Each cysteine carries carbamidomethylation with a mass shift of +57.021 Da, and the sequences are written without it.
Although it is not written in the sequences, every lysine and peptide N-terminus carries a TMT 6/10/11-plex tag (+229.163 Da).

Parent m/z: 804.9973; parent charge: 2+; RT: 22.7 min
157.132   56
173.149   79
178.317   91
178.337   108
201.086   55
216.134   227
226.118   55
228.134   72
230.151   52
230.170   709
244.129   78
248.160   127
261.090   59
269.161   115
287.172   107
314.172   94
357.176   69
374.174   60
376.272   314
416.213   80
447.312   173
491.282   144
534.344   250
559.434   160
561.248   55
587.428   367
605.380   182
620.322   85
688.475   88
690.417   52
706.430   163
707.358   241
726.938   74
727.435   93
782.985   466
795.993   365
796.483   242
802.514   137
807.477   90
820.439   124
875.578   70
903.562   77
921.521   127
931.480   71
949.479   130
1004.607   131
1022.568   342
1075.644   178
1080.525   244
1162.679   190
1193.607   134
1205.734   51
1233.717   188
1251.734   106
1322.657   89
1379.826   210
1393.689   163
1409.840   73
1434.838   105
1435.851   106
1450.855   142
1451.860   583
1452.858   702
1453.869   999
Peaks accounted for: 376.272: y1+ +K, 447.312: y2+ +A, 534.344: y3+ +S, 605.380: y4+ +A, 706.430: y5+ +T, 807.477: y6+ +T, 921.521: y7+ +N, 1022.568: y8+ +T, 587.428: b1+ +K, 688.475: b2+ +T, 802.514: b3+ +N, 903.562: b4+ +T, 1004.607: b5+ +T, 1075.644: b6+ +A, 1162.679: b7+ +S, 1233.717: b8+ +A, 559.434: a1+, 795.993: p-H2O++, 796.483: p-NH3++, 230.170: tag ion
Peptide matches:
1. KTNTTASAK, 99%
Chemical formula: C61[13C]12H128N15[15N]3O21 | Theoretical neutral mass: 1607.9815 Da | Intensity explained: 39% | Bond coverage: 8 of 8 | Protein: Treacle protein (TCOF1, Q13428) | Location: 647-655 | Taxon: Homo sapiens | Observed mass: 1607.980 Da

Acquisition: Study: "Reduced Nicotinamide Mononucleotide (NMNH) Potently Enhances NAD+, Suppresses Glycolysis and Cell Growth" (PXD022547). Sample from Homo sapiens. Experimental condition: material: cultured cells. Protein digestion was performed with trypsin. Spectra from Orbitrap Fusion Lumos, fragmentation method HCD.